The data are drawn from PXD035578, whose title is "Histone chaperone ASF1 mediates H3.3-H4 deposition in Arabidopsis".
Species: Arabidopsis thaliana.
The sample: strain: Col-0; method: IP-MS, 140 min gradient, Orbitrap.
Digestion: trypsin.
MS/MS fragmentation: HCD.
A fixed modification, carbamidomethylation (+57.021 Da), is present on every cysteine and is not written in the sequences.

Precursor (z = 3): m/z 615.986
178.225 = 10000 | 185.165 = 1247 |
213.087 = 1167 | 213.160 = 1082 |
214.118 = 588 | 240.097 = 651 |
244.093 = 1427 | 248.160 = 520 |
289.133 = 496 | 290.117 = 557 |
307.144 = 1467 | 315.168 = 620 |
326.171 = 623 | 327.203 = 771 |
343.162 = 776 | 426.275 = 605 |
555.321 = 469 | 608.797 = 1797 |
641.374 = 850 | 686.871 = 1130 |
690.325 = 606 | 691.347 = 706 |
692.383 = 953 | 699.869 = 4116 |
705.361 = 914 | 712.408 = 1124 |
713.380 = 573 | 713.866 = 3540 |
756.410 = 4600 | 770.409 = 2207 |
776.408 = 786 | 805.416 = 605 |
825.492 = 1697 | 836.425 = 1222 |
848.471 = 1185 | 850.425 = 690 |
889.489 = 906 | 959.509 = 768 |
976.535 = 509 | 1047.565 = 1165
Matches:
- REEFQWRPSPLLCK, strong
Elemental formula: C83H128N24O22S; Cleavages seen: 5 of 13; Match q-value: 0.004; Measured neutral mass: 1844.936 Da; Stretches of unproven order: R1-Q5, W6-S9, P10-L11
Peak annotations: 713.866 b11++, 770.409 b12++, 608.797 b9++, 307.144 y2+, 836.425 y13-H2O++, 850.425 b13++, 690.325 b5+, 290.117 y2-NH3+, 289.133 y2-H2O+